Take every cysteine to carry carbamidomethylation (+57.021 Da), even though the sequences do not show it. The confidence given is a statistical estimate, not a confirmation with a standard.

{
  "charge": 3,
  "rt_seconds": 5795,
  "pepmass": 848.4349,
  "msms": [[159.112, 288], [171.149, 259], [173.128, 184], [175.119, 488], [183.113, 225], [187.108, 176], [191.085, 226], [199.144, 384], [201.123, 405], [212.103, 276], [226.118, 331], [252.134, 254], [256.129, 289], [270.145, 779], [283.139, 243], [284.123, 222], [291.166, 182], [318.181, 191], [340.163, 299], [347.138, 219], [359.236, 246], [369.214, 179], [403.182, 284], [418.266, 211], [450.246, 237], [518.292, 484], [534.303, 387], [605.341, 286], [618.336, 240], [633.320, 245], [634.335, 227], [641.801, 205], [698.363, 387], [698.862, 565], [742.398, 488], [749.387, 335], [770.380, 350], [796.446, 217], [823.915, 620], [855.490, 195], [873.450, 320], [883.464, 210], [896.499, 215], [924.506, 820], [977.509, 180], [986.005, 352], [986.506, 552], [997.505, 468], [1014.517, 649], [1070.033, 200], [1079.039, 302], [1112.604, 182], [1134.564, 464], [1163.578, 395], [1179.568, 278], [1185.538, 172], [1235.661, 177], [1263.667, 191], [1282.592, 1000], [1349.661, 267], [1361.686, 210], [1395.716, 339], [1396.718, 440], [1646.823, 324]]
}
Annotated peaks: {"b3-H2O": 270.145, "y18++": 1014.517, "y14++": 823.915, "y17++ 13C": 986.506, "y1": 175.119, "y4": 518.292, "y8": 997.505, "y9": 1134.564, "b2": 201.123, "y21-NH3++": 1163.578, "y17++": 986.005, "y6": 770.380, "y14": 1646.823, "y15++": 873.450, "y19++": 1079.039, "internal SSVE": 403.182, "y5": 633.320, "internal GPQ": 283.139, "b2-H2O": 183.113, "internal EGP": 284.123, "y7": 883.464, "y11": 1361.686, "a2": 173.128, "b4-H2O": 369.214}
Proposed sequence: ISSVEGPQVGDLNLHNLHDLTER - 99%
Mods: none
Chemical formula: C108H175N33O38
Calculated mass: 2542.2776 Da
Mass error: +2.1 ppm
From protein: DUF1989 domain-containing protein (SPO0365, Q5LXE3)
Residues: 70-92
Species: Ruegeria pomeroyi
Measured neutral mass: 2542.283 Da
Stretches of unproven order: I1-S2, S3-V4, P7-Q8, G10-L12, N13-L14, L20-E22
Apparently also in the isolation window: GVTRPVWQPNQPGTMQMYDLAR [z=3] - b7 796.446, b8 924.506, y10 1185.538, y11 1282.592

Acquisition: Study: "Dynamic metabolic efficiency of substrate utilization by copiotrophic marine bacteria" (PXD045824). Species in the dataset: Alteromonas macleodii and Ruegeria pomeroyi DSS-3. Recorded for this sample: strain: DSS-3; material: cells; medium: glucose + acetate. Proteins were cut into peptides with trypsin. The spectra were recorded on Orbitrap Fusion.